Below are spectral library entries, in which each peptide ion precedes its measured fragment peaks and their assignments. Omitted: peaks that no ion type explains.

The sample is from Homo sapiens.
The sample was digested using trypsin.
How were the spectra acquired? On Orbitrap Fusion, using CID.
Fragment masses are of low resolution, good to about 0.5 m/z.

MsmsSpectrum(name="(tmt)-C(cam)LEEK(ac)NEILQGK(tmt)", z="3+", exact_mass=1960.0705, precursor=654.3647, mz_array=np.array([376.22, 433.38, 523.38, 561.26, 562.29, 588.03, 632.20, 635.32, 644.28, 674.52, 701.01, 793.40, 1174.60]), intensity_array=np.array([19, 67, 11, 45, 12, 94, 10, 19, 100, 43, 81, 38, 13]), label=["y1", "y2", "b6^2", "y3", "y3 iso1", "b7^2", "b3", "b8-18^2", "b8^2", "y4", "b9^2", "b11^2", "b7"])
Chance of being right: 99%